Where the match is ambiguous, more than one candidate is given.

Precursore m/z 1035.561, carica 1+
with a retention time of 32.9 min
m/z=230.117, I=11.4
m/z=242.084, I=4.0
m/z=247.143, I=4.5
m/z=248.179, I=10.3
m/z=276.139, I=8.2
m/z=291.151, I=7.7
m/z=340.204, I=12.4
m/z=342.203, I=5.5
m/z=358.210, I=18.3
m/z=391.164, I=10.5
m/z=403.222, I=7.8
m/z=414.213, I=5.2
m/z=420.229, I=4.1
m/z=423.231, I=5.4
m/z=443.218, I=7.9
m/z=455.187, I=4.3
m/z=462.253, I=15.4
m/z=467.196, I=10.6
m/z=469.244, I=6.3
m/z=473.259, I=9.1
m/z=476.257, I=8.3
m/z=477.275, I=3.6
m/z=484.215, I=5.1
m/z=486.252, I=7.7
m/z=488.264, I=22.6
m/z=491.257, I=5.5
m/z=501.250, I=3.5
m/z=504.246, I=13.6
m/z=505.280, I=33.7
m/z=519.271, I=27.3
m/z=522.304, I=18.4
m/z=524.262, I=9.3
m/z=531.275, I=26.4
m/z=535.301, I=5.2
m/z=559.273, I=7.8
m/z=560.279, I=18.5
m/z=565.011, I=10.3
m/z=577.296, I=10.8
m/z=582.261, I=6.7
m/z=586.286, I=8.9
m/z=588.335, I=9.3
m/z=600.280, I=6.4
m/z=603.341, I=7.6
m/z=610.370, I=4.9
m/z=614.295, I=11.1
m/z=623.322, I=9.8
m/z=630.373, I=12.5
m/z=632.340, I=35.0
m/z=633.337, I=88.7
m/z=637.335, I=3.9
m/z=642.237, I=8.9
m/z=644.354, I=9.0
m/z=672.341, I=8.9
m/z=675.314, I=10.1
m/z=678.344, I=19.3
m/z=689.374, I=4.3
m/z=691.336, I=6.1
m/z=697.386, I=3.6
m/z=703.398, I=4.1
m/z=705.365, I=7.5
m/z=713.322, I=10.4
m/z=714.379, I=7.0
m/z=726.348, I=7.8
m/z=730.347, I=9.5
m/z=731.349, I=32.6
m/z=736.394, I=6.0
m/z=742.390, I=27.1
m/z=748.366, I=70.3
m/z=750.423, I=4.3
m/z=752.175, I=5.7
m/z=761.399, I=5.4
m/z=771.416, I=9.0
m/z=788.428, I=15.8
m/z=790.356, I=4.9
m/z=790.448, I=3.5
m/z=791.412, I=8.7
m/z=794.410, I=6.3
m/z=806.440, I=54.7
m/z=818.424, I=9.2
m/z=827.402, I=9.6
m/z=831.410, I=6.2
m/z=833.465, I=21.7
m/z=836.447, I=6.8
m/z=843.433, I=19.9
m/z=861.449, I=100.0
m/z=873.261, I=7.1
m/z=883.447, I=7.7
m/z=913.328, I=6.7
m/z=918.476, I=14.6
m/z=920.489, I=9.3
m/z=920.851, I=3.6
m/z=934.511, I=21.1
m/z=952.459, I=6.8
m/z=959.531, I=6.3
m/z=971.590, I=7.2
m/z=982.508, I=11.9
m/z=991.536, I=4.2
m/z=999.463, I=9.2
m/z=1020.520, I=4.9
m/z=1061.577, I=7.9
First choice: TQKFQDLGV
ID confidence: 0.99
Runners-up: nothing close
Modifications: none
Elemental formula: C46H74N12O15
Cleavages seen: 8 of 8
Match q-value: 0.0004
Protein match: Septin-9 (SEPTIN9, Q9UHD8)
Taxon: Homo sapiens
Interpreted peaks: 230.117: b2, 276.139: int. FQ, 358.210: b3, 391.164: int. FQD, 403.222: y4, 488.264: b4-NH3, 504.246: int. FQDL, 505.280: b4, 531.275: y5, 633.337: b5, 678.344: y6, 730.347: b6-H2O, 731.349: b6-NH3, 748.366: b6, 788.428: y7-H2O, 806.440: y7, 833.465: a7, 843.433: b7-H2O, 861.449: b7, 918.476: b8, 934.511: y8

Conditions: Organism: Homo sapiens. Sample details: material: pancreatic islets; clinical group: non-diabetic donor; treatment: none (untreated); extract: HLA class I-bound peptides (W6/32 immunoprecipitation). Enzyme: none (no digestion step). Instrument = timsTOF SCP.